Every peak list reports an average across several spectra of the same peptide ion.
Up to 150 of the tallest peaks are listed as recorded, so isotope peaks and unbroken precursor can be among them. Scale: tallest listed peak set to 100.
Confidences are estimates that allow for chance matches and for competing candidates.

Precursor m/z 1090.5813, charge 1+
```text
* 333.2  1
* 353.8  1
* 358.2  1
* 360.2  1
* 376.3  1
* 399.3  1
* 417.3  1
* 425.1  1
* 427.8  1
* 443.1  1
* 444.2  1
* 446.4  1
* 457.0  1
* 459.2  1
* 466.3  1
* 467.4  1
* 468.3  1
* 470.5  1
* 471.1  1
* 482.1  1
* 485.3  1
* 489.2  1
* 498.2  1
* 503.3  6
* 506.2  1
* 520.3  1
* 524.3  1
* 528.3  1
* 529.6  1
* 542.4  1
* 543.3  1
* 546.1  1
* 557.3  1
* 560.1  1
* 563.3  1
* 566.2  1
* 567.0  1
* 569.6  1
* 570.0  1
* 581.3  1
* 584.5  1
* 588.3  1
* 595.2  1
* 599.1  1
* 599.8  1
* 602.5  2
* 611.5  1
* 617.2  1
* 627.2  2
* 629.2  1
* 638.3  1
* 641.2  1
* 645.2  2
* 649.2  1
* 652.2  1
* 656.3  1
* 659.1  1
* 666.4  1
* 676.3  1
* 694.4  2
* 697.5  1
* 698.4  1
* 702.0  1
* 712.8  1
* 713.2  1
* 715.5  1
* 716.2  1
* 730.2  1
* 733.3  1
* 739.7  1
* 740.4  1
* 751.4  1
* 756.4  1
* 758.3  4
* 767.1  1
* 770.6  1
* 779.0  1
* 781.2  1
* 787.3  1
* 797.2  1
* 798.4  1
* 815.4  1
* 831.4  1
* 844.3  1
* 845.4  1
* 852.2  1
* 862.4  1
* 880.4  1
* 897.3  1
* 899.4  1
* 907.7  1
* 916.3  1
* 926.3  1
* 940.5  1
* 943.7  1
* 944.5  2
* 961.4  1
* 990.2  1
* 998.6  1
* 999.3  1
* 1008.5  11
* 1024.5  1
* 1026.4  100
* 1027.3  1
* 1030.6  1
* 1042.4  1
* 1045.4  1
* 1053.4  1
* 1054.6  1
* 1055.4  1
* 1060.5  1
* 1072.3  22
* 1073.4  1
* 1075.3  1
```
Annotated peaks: 503.3 -> y5, 602.5 -> y6 +V, 645.2 -> b6, 758.3 -> b7 +I, 1072.3 -> precursor-H2O
Rank 1: EVM(ox)IVGIGEK
How sure: 99%
Chemical formula: C47H83N11O16S | Calculated monoisotopic mass: 1089.5740 Da | Explained intensity: 18%

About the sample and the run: The sample derives from Rattus norvegicus. Dissociation method: CID. Fragments were measured at unit resolution, so match them within 0.5 m/z.